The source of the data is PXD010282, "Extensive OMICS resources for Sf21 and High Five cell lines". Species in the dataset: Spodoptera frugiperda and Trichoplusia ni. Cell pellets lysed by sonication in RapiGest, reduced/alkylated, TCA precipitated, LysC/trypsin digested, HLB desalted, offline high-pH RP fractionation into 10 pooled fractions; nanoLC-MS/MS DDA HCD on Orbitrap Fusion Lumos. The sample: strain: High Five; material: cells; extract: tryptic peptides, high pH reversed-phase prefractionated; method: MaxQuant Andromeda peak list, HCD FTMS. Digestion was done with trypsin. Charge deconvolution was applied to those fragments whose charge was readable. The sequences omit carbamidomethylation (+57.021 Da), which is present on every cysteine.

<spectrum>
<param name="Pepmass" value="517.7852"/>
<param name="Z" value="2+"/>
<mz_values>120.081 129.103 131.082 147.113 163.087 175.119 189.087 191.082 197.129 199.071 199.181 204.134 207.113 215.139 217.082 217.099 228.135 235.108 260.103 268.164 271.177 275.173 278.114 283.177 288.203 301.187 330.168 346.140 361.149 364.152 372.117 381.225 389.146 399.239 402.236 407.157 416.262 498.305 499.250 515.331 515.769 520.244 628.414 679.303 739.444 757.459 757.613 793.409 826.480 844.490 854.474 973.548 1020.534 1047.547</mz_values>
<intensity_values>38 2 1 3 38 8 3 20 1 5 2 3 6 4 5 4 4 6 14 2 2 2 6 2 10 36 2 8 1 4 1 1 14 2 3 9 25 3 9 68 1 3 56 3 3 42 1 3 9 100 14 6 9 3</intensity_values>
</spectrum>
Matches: {"[Carbamyl]-FSEIVQLR": "fairly confident"}
PTMs: carbamylation on the N-terminus
Precursor error: +0.2 ppm
Intensity explained: 78%
Neutral mass: 1033.556 Da
Residues the ladder does not order: none
Assigned peaks: 120.081 is imm(F); 163.087 is a1; 175.119 is y1; 189.087 is SE-CO internal; 191.082 is b1; 199.071 is SE-H2O internal; 217.082 is SE internal; 228.135 is VQ internal; 260.103 is b2-H2O; 271.177 is y2-NH3; 278.114 is b2; 288.203 is y2; 330.168 is SEI internal; 389.146 is b3-H2O; 399.239 is y3-NH3; 407.157 is b3; 416.262 is y3; 498.305 is y4-NH3; 515.331 is y4; 520.244 is b4; 628.414 is y5; 739.444 is y6-H2O; 757.459 is y6; 826.480 is y7-H2O; 844.490 is y7